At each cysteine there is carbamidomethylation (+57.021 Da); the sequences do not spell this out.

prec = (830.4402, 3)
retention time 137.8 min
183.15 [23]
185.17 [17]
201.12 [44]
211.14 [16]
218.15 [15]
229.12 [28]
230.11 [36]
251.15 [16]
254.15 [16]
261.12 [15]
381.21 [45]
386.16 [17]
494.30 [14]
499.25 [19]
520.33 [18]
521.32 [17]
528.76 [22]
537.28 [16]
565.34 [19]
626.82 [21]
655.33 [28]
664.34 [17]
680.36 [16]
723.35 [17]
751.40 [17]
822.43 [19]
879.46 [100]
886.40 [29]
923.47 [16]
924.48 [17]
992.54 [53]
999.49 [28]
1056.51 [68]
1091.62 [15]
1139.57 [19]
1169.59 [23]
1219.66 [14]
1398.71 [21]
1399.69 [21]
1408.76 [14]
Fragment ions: 201.12 y2-NH3; 218.15 y2; 230.11 b2; 251.15 HI internal; 381.21 y3; 494.30 y4; 528.76 b10^2; 537.28 b5; 565.34 y5; 626.82 b12-H2O^2; 655.33 b13-H2O^2; 664.34 b13^2; 680.36 y6; 723.35 b7; 751.40 y7; 822.43 y8; 879.46 y9; 886.40 b8; 992.54 y10; 999.49 b9; 1056.51 b10; 1091.62 y11; 1169.59 b11; 1219.66 y13; 1398.71 b14
Rank 1: TQGHIGEYLGLTGAVIGAADAIYAK
Estimated confidence: secure, 99%
Other possibilities: none close
Formula: C112H177N29O35; Calculated monoisotopic mass: 2488.2962 Da; Error: +1.0 ppm; Explained intensity: 72%; Backbone bonds with an ion: 19 of 24; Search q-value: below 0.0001; Taxon: Cupriavidus metallidurans; Observed mass: 2488.299 Da; Residues the ladder does not order: T1-Q2, G3-I5, G6-E7, A24-K25

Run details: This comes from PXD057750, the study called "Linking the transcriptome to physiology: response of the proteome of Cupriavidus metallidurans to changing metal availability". The biological source of the sample is Cupriavidus metallidurans CH34. Recorded for this sample: medium: Tris-buffered mineral salt medium with sodium gluconate. The peptides come from proteins digested with trypsin. Fragmentation: HCD; instrument: Orbitrap Exploris 480.